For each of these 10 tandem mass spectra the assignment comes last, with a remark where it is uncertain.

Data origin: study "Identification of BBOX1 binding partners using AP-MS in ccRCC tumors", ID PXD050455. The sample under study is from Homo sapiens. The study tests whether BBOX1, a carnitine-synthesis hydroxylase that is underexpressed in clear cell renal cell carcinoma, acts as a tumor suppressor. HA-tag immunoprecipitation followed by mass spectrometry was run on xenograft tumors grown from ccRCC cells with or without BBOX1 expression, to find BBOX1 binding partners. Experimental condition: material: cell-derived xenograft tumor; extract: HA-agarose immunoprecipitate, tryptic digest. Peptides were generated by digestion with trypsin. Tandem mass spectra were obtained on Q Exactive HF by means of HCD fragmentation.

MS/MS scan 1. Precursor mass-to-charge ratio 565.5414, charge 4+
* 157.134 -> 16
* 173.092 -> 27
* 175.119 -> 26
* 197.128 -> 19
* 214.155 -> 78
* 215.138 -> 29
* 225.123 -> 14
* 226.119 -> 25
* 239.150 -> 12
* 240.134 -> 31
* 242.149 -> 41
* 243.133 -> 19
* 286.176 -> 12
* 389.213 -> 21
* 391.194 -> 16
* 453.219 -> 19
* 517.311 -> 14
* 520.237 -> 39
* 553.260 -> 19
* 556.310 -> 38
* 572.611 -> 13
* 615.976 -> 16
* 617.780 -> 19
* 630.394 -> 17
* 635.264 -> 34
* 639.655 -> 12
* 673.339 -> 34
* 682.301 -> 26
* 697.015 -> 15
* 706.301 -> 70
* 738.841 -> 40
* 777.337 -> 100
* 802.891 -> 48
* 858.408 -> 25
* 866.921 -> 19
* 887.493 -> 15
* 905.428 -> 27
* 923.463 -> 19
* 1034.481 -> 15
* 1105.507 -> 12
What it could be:
1. [+57.0215]-LATALQKLEEAEKAADESER, probability 0.55
Matched peaks:
* 157.134 -> 16 <?>
* 173.092 -> 27 <int AT>
* 175.119 -> 26 <y1>
* 197.128 -> 19 <?>
* 214.155 -> 78 <a2>
* 215.138 -> 29 <int LE-CO>
* 225.123 -> 14 <int LE-H2O>
* 226.119 -> 25 <?>
* 239.150 -> 12 <?>
* 240.134 -> 31 <?>
* 242.149 -> 41 <b2>
* 243.133 -> 19 <int LE>
* 286.176 -> 12 <int TAL>
* 389.213 -> 21 <?>
* 391.194 -> 16 <y3>
* 453.219 -> 19 <y8++>
* 517.311 -> 14 <?>
* 520.237 -> 39 <y4>
* 553.260 -> 19 <y10++>
* 556.310 -> 38 <?>
* 572.611 -> 13 <?>
* 615.976 -> 16 <y16+++>
* 617.780 -> 19 <y11++>
* 630.394 -> 17 <?>
* 635.264 -> 34 <y5>
* 639.655 -> 12 <y17+++>
* 673.339 -> 34 <y18+++>
* 682.301 -> 26 <y12++>
* 697.015 -> 15 <y19+++>
* 706.301 -> 70 <y6>
* 738.841 -> 40 <y13++>
* 777.337 -> 100 <y7>
* 802.891 -> 48 <y14++>
* 858.408 -> 25 <y15-NH3++>
* 866.921 -> 19 <y15++>
* 887.493 -> 15 <?>
* 905.428 -> 27 <y8>
* 923.463 -> 19 <y16++>
* 1034.481 -> 15 <y9>
* 1105.507 -> 12 <y10>

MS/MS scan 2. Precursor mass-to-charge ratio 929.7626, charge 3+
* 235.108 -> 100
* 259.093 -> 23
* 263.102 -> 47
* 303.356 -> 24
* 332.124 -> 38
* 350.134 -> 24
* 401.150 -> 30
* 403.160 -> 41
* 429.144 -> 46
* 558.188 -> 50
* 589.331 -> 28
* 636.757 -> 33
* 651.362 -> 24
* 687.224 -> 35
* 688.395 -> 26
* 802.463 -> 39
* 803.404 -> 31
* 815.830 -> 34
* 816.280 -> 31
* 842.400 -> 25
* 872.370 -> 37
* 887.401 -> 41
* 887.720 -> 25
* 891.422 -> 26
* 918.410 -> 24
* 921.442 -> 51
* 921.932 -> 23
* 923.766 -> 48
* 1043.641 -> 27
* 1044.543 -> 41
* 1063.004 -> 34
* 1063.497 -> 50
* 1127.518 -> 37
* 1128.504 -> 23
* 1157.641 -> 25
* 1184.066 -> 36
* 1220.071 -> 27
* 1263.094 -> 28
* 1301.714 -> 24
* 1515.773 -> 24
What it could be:
1. DFSALESQLQDTQELLQEENRQK with a calcium ion in place of two protons (+37.947 Da); the site is not settled, probability 0.40
Matched peaks:
* 235.108 -> 100 <a2>
* 259.093 -> 23 <int EE>
* 263.102 -> 47 <b2>
* 303.356 -> 24 <?>
* 332.124 -> 38 <b3-H2O>
* 350.134 -> 24 <b3>
* 401.150 -> 30 <?>
* 403.160 -> 41 <b4-H2O>
* 429.144 -> 46 <?>
* 558.188 -> 50 <?>
* 589.331 -> 28 <?>
* 636.757 -> 33 <?>
* 651.362 -> 24 <?>
* 687.224 -> 35 <?>
* 688.395 -> 26 <?>
* 802.463 -> 39 <?>
* 803.404 -> 31 <y6>
* 815.830 -> 34 <?>
* 816.280 -> 31 <?>
* 842.400 -> 25 <y21+++>
* 872.370 -> 37 <?>
* 887.401 -> 41 <?>
* 887.720 -> 25 <?>
* 891.422 -> 26 <y22+++>
* 918.410 -> 24 <?>
* 921.442 -> 51 <?>
* 921.932 -> 23 <?>
* 923.766 -> 48 <parent-H2O+++>
* 1043.641 -> 27 <?>
* 1044.543 -> 41 <y8>
* 1063.004 -> 34 <y17++>
* 1063.497 -> 50 <y17++ 13C>
* 1127.518 -> 37 <y18++>
* 1128.504 -> 23 <?>
* 1157.641 -> 25 <y9>
* 1184.066 -> 36 <y19++>
* 1220.071 -> 27 <?>
* 1263.094 -> 28 <y21++>
* 1301.714 -> 24 <?>
* 1515.773 -> 24 <y12>

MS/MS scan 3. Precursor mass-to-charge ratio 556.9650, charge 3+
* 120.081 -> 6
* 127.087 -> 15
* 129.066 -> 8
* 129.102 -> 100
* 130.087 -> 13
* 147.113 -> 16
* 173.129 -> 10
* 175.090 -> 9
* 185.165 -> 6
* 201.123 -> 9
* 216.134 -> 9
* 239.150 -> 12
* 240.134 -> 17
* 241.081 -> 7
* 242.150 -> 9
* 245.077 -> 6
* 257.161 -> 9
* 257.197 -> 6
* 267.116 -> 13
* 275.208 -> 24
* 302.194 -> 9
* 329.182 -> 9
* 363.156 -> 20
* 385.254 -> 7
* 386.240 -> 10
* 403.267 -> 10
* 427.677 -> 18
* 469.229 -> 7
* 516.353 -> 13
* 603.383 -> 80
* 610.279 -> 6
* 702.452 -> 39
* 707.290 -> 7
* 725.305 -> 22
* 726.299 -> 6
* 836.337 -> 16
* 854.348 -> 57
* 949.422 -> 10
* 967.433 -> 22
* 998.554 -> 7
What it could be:
1. SKQLEDELVSLQKK + an aluminium ion in place of three protons (+23.958 Da) (site open), probability 0.90
Matched peaks:
* 120.081 -> 6 <?>
* 127.087 -> 15 <?>
* 129.066 -> 8 <?>
* 129.102 -> 100 <y1-H2O>
* 130.087 -> 13 <y1-NH3>
* 147.113 -> 16 <y1>
* 173.129 -> 10 <int SL-CO>
* 175.090 -> 9 <?>
* 185.165 -> 6 <?>
* 201.123 -> 9 <int SL>
* 216.134 -> 9 <b2>
* 239.150 -> 12 <?>
* 240.134 -> 17 <?>
* 241.081 -> 7 <?>
* 242.150 -> 9 <int QL>
* 245.077 -> 6 <int DE>
* 257.161 -> 9 <int KQ>
* 257.197 -> 6 <y2-H2O>
* 267.116 -> 13 <?>
* 275.208 -> 24 <y2>
* 302.194 -> 9 <y5++>
* 329.182 -> 9 <int SLQ>
* 363.156 -> 20 <b6++>
* 385.254 -> 7 <y3-H2O>
* 386.240 -> 10 <y3-NH3>
* 403.267 -> 10 <y3>
* 427.677 -> 18 <b7++>
* 469.229 -> 7 <?>
* 516.353 -> 13 <y4>
* 603.383 -> 80 <y5>
* 610.279 -> 6 <b5>
* 702.452 -> 39 <y6>
* 707.290 -> 7 <b6-H2O>
* 725.305 -> 22 <b6>
* 726.299 -> 6 <?>
* 836.337 -> 16 <b7-H2O>
* 854.348 -> 57 <b7>
* 949.422 -> 10 <b8-H2O>
* 967.433 -> 22 <b8>
* 998.554 -> 7 <?>

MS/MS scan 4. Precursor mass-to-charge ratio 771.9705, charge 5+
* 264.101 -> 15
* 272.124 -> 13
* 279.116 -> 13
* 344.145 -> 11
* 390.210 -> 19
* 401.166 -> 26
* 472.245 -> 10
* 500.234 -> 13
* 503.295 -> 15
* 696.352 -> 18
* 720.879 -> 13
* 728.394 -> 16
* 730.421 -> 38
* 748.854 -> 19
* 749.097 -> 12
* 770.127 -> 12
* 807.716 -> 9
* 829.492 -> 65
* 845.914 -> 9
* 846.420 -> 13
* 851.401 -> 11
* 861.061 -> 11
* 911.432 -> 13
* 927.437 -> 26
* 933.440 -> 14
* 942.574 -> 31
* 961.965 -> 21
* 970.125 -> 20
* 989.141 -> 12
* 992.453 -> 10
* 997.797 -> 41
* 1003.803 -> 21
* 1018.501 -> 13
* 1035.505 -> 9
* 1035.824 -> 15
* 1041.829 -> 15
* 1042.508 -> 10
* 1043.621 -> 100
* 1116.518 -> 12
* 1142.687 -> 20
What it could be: unidentified

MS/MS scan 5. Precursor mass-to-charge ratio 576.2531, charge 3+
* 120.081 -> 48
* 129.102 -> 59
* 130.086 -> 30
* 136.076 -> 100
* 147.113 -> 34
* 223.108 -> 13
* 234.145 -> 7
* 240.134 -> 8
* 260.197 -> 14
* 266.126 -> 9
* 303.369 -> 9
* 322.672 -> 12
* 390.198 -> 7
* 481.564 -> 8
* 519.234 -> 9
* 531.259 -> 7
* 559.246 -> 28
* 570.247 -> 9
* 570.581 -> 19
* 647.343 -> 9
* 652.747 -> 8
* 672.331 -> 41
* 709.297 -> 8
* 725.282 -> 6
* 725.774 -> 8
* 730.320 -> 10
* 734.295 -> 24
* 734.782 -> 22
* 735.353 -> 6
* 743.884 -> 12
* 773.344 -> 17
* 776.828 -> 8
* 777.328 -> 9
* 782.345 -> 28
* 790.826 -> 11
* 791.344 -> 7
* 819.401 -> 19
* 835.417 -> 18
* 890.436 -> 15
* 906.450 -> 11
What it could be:
1. YSQKEDKYEEEIK + a calcium ion in place of two protons (+37.947 Da) (site open), probability 0.40
Matched peaks:
* 120.081 -> 48 <?>
* 129.102 -> 59 <y1-H2O>
* 130.086 -> 30 <y1-NH3>
* 136.076 -> 100 <imm. Y>
* 147.113 -> 34 <y1>
* 223.108 -> 13 <a2>
* 234.145 -> 7 <?>
* 240.134 -> 8 <?>
* 260.197 -> 14 <y2>
* 266.126 -> 9 <?>
* 303.369 -> 9 <?>
* 322.672 -> 12 <?>
* 390.198 -> 7 <?>
* 481.564 -> 8 <?>
* 519.234 -> 9 <?>
* 531.259 -> 7 <?>
* 559.246 -> 28 <?>
* 570.247 -> 9 <parent-H2O+++>
* 570.581 -> 19 <parent-NH3+++>
* 647.343 -> 9 <?>
* 652.747 -> 8 <?>
* 672.331 -> 41 <?>
* 709.297 -> 8 <?>
* 725.282 -> 6 <b11-H2O++>
* 725.774 -> 8 <b11-NH3++>
* 730.320 -> 10 <y11-NH3++>
* 734.295 -> 24 <?>
* 734.782 -> 22 <?>
* 735.353 -> 6 <?>
* 743.884 -> 12 <?>
* 773.344 -> 17 <y12-H2O++>
* 776.828 -> 8 <?>
* 777.328 -> 9 <?>
* 782.345 -> 28 <y12++>
* 790.826 -> 11 <b12++>
* 791.344 -> 7 <?>
* 819.401 -> 19 <?>
* 835.417 -> 18 <?>
* 890.436 -> 15 <?>
* 906.450 -> 11 <?>

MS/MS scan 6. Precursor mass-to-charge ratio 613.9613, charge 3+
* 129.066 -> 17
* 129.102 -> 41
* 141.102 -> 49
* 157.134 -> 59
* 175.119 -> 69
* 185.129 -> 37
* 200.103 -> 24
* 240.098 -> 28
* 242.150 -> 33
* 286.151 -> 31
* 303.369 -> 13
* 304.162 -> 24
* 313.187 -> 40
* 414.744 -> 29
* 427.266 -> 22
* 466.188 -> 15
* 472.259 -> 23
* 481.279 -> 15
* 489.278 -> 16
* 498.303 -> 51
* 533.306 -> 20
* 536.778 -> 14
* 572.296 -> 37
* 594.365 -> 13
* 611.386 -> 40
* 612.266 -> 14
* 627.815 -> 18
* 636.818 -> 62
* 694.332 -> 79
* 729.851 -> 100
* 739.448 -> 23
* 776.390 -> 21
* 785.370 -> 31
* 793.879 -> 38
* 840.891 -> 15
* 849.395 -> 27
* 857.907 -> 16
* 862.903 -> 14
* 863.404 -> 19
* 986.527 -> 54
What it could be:
1. IAQLEEQLDNETKER with an aluminium ion in place of three protons (+23.958 Da) (unlocalised), probability 0.40
Matched peaks:
* 129.066 -> 17 <?>
* 129.102 -> 41 <?>
* 141.102 -> 49 <?>
* 157.134 -> 59 <a2>
* 175.119 -> 69 <y1>
* 185.129 -> 37 <b2>
* 200.103 -> 24 <?>
* 240.098 -> 28 <?>
* 242.150 -> 33 <?>
* 286.151 -> 31 <y2-H2O>
* 303.369 -> 13 <?>
* 304.162 -> 24 <y2>
* 313.187 -> 40 <b3>
* 414.744 -> 29 <?>
* 427.266 -> 22 <?>
* 466.188 -> 15 <int AQLE[+23.9581]>
* 472.259 -> 23 <?>
* 481.279 -> 15 <?>
* 489.278 -> 16 <?>
* 498.303 -> 51 <?>
* 533.306 -> 20 <y4>
* 536.778 -> 14 <?>
* 572.296 -> 37 <?>
* 594.365 -> 13 <?>
* 611.386 -> 40 <?>
* 612.266 -> 14 <?>
* 627.815 -> 18 <?>
* 636.818 -> 62 <?>
* 694.332 -> 79 <?>
* 729.851 -> 100 <?>
* 739.448 -> 23 <?>
* 776.390 -> 21 <y6>
* 785.370 -> 31 <?>
* 793.879 -> 38 <?>
* 840.891 -> 15 <?>
* 849.395 -> 27 <?>
* 857.907 -> 16 <?>
* 862.903 -> 14 <?>
* 863.404 -> 19 <?>
* 986.527 -> 54 <?>

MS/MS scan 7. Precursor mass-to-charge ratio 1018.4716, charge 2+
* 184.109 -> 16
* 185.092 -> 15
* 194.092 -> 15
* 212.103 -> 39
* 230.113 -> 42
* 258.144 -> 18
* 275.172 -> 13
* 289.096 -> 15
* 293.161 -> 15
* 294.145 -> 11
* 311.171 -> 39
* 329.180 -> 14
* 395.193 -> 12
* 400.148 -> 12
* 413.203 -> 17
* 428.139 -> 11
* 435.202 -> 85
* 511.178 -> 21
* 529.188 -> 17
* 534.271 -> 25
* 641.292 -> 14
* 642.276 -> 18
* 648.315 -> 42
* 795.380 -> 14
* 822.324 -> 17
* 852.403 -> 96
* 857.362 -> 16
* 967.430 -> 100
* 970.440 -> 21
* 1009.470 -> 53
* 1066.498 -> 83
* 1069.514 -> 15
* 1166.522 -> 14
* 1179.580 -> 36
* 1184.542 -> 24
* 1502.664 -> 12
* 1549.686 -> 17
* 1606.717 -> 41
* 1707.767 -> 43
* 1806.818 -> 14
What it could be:
1. QTVTGGDSE[-18.0106]IVDGFNVC[+57.0215]QK, probability 0.40
2. QTVTGGDS[-18.0106]EIVDGFNVC[+57.0215]QK, probability 0.30
3. QTVTGGD[-18.0106]SEIVDGFNVC[+57.0215]QK, probability 0.15
Too few site-determining ions to place the modification firmly.
Matched peaks (first sequence):
* 184.109 -> 16 <?>
* 185.092 -> 15 <?>
* 194.092 -> 15 <?>
* 212.103 -> 39 <b2-H2O>
* 230.113 -> 42 <b2>
* 258.144 -> 18 <y2-NH3>
* 275.172 -> 13 <y2>
* 289.096 -> 15 <int C[+57.0215]Q>
* 293.161 -> 15 <?>
* 294.145 -> 11 <?>
* 311.171 -> 39 <b3-H2O>
* 329.180 -> 14 <b3>
* 395.193 -> 12 <?>
* 400.148 -> 12 <?>
* 413.203 -> 17 <b4-NH3>
* 428.139 -> 11 <?>
* 435.202 -> 85 <y3>
* 511.178 -> 21 <?>
* 529.188 -> 17 <?>
* 534.271 -> 25 <y4>
* 641.292 -> 14 <b7-H2O>
* 642.276 -> 18 <b7-NH3>
* 648.315 -> 42 <y5>
* 795.380 -> 14 <y6>
* 822.324 -> 17 <?>
* 852.403 -> 96 <y7>
* 857.362 -> 16 <b9>
* 967.430 -> 100 <y8>
* 970.440 -> 21 <b10>
* 1009.470 -> 53 <parent-H2O++>
* 1066.498 -> 83 <y9>
* 1069.514 -> 15 <b11>
* 1166.522 -> 14 <b12-H2O>
* 1179.580 -> 36 <y10>
* 1184.542 -> 24 <b12>
* 1502.664 -> 12 <b15>
* 1549.686 -> 17 <y14>
* 1606.717 -> 41 <y15>
* 1707.767 -> 43 <y16>
* 1806.818 -> 14 <y17>

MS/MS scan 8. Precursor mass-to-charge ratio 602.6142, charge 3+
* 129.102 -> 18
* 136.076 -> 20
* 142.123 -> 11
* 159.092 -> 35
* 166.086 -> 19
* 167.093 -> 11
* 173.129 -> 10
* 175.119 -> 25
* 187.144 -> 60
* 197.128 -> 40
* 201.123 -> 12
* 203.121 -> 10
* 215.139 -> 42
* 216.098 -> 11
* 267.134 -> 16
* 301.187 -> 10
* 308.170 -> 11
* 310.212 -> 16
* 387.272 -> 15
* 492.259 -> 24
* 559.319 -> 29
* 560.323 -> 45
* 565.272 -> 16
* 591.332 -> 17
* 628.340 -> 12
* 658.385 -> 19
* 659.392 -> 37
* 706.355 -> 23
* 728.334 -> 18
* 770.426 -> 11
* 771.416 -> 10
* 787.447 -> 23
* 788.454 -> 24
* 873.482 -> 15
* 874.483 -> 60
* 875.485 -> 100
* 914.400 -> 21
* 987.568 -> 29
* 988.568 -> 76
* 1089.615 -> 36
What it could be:
1. [+57.0215]-HLEGAYADWDVVMSR, probability 0.55
2. H[+57.0215]LEGAYADWDVVMSR, probability 0.15
Too few site-determining ions to place the modification firmly.
Matched peaks (first sequence):
* 129.102 -> 18 <?>
* 136.076 -> 20 <imm. Y>
* 142.123 -> 11 <?>
* 159.092 -> 35 <imm. W>
* 166.086 -> 19 <?>
* 167.093 -> 11 <a1>
* 173.129 -> 10 <?>
* 175.119 -> 25 <y1>
* 187.144 -> 60 <?>
* 197.128 -> 40 <?>
* 201.123 -> 12 <?>
* 203.121 -> 10 <?>
* 215.139 -> 42 <?>
* 216.098 -> 11 <?>
* 267.134 -> 16 <?>
* 301.187 -> 10 <?>
* 308.170 -> 11 <b2>
* 310.212 -> 16 <?>
* 387.272 -> 15 <?>
* 492.259 -> 24 <y4>
* 559.319 -> 29 <?>
* 560.323 -> 45 <?>
* 565.272 -> 16 <b5>
* 591.332 -> 17 <y5>
* 628.340 -> 12 <?>
* 658.385 -> 19 <?>
* 659.392 -> 37 <?>
* 706.355 -> 23 <y6>
* 728.334 -> 18 <b6>
* 770.426 -> 11 <?>
* 771.416 -> 10 <?>
* 787.447 -> 23 <?>
* 788.454 -> 24 <?>
* 873.482 -> 15 <?>
* 874.483 -> 60 <?>
* 875.485 -> 100 <?>
* 914.400 -> 21 <b8>
* 987.568 -> 29 <?>
* 988.568 -> 76 <?>
* 1089.615 -> 36 <?>

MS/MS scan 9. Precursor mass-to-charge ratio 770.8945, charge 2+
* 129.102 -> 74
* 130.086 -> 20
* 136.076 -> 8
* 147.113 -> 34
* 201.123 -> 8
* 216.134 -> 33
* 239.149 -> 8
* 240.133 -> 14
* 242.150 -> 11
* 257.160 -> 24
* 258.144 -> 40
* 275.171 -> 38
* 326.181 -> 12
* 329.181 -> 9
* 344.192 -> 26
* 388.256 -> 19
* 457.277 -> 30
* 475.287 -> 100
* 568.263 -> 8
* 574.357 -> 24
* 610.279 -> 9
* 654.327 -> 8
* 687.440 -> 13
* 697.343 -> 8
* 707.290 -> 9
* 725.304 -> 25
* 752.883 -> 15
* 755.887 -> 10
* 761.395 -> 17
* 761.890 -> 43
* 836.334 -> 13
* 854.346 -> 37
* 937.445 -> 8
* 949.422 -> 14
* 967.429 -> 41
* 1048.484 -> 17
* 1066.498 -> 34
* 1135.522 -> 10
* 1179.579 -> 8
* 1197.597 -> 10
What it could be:
1. SKQLEDELVSLQK + an aluminium ion in place of three protons (+23.958 Da) (site open), probability 0.90
Matched peaks:
* 129.102 -> 74 <y1-H2O>
* 130.086 -> 20 <y1-NH3>
* 136.076 -> 8 <?>
* 147.113 -> 34 <y1>
* 201.123 -> 8 <int SL>
* 216.134 -> 33 <b2>
* 239.149 -> 8 <?>
* 240.133 -> 14 <?>
* 242.150 -> 11 <int QL>
* 257.160 -> 24 <y2-H2O>
* 258.144 -> 40 <y2-NH3>
* 275.171 -> 38 <y2>
* 326.181 -> 12 <b3-H2O>
* 329.181 -> 9 <int SLQ>
* 344.192 -> 26 <b3>
* 388.256 -> 19 <y3>
* 457.277 -> 30 <b4>
* 475.287 -> 100 <y4>
* 568.263 -> 8 <b10-H2O++>
* 574.357 -> 24 <y5>
* 610.279 -> 9 <b5>
* 654.327 -> 8 <y11-H2O++>
* 687.440 -> 13 <y6>
* 697.343 -> 8 <?>
* 707.290 -> 9 <b6-H2O>
* 725.304 -> 25 <b6>
* 752.883 -> 15 <?>
* 755.887 -> 10 <?>
* 761.395 -> 17 <?>
* 761.890 -> 43 <parent-H2O++>
* 836.334 -> 13 <b7-H2O>
* 854.346 -> 37 <b7>
* 937.445 -> 8 <?>
* 949.422 -> 14 <b8-H2O>
* 967.429 -> 41 <b8>
* 1048.484 -> 17 <b9-H2O>
* 1066.498 -> 34 <b9>
* 1135.522 -> 10 <b10-H2O>
* 1179.579 -> 8 <y10-H2O>
* 1197.597 -> 10 <y10>

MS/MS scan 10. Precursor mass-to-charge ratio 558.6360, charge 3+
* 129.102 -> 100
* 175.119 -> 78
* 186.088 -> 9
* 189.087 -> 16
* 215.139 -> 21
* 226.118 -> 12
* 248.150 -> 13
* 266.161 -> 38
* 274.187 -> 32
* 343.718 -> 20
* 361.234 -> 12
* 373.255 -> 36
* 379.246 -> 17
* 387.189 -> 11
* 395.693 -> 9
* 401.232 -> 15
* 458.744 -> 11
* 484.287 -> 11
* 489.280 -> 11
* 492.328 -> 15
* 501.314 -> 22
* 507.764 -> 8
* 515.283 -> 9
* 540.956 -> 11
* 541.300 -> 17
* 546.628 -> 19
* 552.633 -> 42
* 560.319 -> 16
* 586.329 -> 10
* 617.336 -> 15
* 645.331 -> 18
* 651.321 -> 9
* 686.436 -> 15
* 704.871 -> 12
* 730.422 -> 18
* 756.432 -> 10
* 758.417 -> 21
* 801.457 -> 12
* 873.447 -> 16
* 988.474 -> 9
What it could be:
1. HKIIELDDKGQVVR plus an aluminium ion in place of three protons (+23.958 Da), site not determined, probability 0.90
Matched peaks:
* 129.102 -> 100 <?>
* 175.119 -> 78 <y1>
* 186.088 -> 9 <int GQ>
* 189.087 -> 16 <?>
* 215.139 -> 21 <?>
* 226.118 -> 12 <?>
* 248.150 -> 13 <b2-H2O>
* 266.161 -> 38 <b2>
* 274.187 -> 32 <y2>
* 343.718 -> 20 <y6++>
* 361.234 -> 12 <b3-H2O>
* 373.255 -> 36 <y3>
* 379.246 -> 17 <b3>
* 387.189 -> 11 <?>
* 395.693 -> 9 <?>
* 401.232 -> 15 <y7++>
* 458.744 -> 11 <y8++>
* 484.287 -> 11 <y4-NH3>
* 489.280 -> 11 <?>
* 492.328 -> 15 <b4>
* 501.314 -> 22 <y4>
* 507.764 -> 8 <?>
* 515.283 -> 9 <y9++>
* 540.956 -> 11 <?>
* 541.300 -> 17 <y5-NH3>
* 546.628 -> 19 <?>
* 552.633 -> 42 <parent-H2O+++>
* 560.319 -> 16 <?>
* 586.329 -> 10 <?>
* 617.336 -> 15 <a5>
* 645.331 -> 18 <b5>
* 651.321 -> 9 <b11++>
* 686.436 -> 15 <y6>
* 704.871 -> 12 <y12++>
* 730.422 -> 18 <a6>
* 756.432 -> 10 <?>
* 758.417 -> 21 <b6>
* 801.457 -> 12 <y7>
* 873.447 -> 16 <b7>
* 988.474 -> 9 <b8>